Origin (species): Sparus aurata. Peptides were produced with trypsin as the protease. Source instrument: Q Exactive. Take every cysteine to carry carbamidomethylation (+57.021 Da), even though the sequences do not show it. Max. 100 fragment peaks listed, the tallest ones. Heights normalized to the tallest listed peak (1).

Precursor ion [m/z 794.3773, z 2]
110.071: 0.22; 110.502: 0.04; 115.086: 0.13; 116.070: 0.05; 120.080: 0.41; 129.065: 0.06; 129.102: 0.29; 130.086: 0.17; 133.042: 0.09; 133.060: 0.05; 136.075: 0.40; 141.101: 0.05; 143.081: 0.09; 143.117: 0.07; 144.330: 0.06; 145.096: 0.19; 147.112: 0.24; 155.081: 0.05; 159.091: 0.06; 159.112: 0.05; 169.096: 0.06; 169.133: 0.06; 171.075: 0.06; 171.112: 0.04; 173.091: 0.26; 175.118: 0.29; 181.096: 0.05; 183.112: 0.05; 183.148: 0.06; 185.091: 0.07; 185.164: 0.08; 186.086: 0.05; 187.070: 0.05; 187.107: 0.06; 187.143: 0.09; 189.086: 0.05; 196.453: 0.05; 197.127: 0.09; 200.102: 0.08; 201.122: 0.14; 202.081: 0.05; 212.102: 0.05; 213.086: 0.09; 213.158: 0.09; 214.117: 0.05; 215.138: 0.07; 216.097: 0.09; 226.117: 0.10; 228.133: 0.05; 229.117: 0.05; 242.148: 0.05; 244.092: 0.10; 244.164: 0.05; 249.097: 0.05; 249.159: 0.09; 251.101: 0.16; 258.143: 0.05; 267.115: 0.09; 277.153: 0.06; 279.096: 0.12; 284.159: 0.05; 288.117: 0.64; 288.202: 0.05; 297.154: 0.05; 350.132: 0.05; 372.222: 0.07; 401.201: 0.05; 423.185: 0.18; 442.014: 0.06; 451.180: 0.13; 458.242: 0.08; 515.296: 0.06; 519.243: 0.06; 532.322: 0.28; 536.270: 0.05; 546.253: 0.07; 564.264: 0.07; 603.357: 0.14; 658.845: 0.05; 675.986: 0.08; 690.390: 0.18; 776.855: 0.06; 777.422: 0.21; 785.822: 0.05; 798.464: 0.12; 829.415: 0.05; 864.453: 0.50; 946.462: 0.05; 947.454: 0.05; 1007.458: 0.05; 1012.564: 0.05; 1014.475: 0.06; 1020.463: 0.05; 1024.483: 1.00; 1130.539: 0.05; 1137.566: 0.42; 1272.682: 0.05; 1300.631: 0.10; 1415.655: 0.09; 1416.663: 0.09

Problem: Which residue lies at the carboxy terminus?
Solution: The residue is arginine (R).

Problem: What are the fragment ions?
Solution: [(1024.483, "y9"), (288.117, "b3"), (864.453, "y8"), (1137.566, "y10"), (120.080, "F immonium"), (136.075, "Y immonium"), (175.118, "y1"), (532.322, "y4"), (173.091, "b2"), (777.422, "y7"), (145.096, "a2"), (690.390, "y6"), (423.185, "a4"), (251.101, "DY-CO internal"), (603.357, "y5"), (451.180, "b4"), (279.096, "DY internal"), (1300.631, "y11"), (249.159, "YL-CO internal"), (133.042, "C(cam) immonium"), (1416.663, "y12 isotope"), (1415.655, "y12"), (546.253, "b5-H2O"), (564.264, "b5"), (169.096, "AP internal"), (277.153, "YL internal"), (515.296, "y4-NH3"), (1007.458, "y9-NH3"), (187.070, "AD internal"), (155.081, "b2-H2O"), (141.101, "AP-CO internal"), (536.270, "a5"), (288.202, "y2"), (350.132, "ADY internal")]

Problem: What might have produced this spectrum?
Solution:
#1 TADYLCSSSAPFLR (0.99)

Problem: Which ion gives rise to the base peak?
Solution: m/z 1024.483: y9, the last 9 residues (CSSSAPFLR), charge 1+.

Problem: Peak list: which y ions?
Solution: y1, y2, y4, y5, y6, y7, y8, y9, y10, y11 and y12.